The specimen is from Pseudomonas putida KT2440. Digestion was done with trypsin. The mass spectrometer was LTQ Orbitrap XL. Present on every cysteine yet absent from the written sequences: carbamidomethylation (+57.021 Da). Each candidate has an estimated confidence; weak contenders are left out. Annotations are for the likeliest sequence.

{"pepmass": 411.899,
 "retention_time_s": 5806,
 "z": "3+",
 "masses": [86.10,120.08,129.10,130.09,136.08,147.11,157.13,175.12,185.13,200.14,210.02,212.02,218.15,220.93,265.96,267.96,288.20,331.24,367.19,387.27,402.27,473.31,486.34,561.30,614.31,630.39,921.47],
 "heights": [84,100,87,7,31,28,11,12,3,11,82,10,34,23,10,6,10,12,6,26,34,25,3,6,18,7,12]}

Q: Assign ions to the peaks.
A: {"86.10": "imm. L/I", "120.08": "imm. F", "129.10": "y(1)-H2O", "130.09": "y(1)-NH3", "147.11": "y(1)", "157.13": "a(2)", "185.13": "b(2)", "200.14": "y(2)-H2O", "218.15": "y(2)", "331.24": "y(3)", "402.27": "y(4)", "473.31": "y(5)", "614.31": "b(6)", "921.47": "y(9)"}

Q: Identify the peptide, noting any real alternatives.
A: LAKGEDFAALAK (99%)

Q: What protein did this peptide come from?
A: Periplasmic chaperone PpiD (PP_2304, Q88KI6), residues 294 to 305.